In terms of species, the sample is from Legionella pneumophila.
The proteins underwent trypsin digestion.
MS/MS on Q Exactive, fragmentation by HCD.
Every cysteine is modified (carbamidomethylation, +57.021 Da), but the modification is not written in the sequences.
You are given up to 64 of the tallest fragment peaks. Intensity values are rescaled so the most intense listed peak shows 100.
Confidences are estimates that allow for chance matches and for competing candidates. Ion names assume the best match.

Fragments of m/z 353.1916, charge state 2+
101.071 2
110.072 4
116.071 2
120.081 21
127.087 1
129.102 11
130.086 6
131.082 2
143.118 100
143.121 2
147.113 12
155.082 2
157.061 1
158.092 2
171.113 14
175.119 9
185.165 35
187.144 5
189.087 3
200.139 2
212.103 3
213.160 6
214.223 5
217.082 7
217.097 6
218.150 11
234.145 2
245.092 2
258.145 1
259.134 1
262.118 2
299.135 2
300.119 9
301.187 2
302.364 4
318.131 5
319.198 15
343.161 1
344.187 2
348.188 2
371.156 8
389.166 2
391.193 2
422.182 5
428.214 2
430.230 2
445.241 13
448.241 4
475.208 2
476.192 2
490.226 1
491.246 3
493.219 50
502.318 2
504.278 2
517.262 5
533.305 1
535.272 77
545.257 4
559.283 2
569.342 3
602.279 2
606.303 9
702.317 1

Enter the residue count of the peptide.
A total of 7 residues.

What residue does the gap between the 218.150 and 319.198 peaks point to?
It works out to 101.048, which fits threonine (T) (residue mass 101.048).

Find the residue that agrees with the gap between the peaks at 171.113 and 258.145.
Subtraction gives 87.032, which matches the residue mass of serine (S) (87.032).

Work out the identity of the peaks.
147.113 = y1 +K, 218.150 = y2 +A, 319.198 = y3 +T, 448.241 = y4 +E, 535.272 = y5 +S, 171.113 = b2 +GL, 258.145 = b3 +S, 129.102 = y1-H2O, 130.086 = y1-NH3, 200.139 = y2-H2O, 301.187 = y3-H2O, 430.230 = y4-H2O, 517.262 = y5-H2O, 259.134 = y5-H2O++, 143.118 = a2, 344.187 = precursor-H2O++, 189.087 = int. SE-CO, 217.082 = int. SE, 300.119 = int. SET-H2O, 318.131 = int. SET, 389.166 = int. SETA

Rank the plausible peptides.
GLSETAK (99%)

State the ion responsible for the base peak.
Peak at m/z 143.118, assigned a2: the first 2 residues (GL), charge 1+, minus CO.

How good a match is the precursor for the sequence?
Error -2.6 ppm vs. calculated m/z 353.1925.